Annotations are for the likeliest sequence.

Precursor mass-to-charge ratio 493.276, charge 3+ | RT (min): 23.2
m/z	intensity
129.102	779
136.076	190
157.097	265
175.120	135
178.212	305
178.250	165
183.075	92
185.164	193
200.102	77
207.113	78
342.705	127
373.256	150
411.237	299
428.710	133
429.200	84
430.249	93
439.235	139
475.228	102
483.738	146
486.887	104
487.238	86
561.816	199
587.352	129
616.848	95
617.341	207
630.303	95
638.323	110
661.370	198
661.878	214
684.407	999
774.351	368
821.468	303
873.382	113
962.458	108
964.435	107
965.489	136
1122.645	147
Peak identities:
175.120 → y1 +R
373.256 → y3 +VV
587.352 → y5 +VD
684.407 → y6 +P
342.705 → y6++
821.468 → y7 +H
411.237 → y7++
1122.645 → y10 +TSL
561.816 → y10++
661.370 → y12++ +AQ
157.097 → b2 +GV
616.848 → y11-H2O++
617.341 → y11-NH3++
439.235 → b5-H2O
129.102 → a2
200.102 → internal AQ
Sequence: GVAQTSLHPVDVVR
Estimated probability: 0.99
Modified residues: none | Elemental formula: C64H108N20O20 | Monoisotopic mass: 1476.8049 Da | Bonds covered: 7 of 13 | Neutral mass: 1476.806 Da

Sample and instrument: organism=Pyropia haitanensis. Sample conditions: material: thalli; treatment: desiccation to 5% relative water content. Protease used: trypsin. The peptide ions were fragmented by HCD; the mass spectrometer was Orbitrap Fusion Lumos.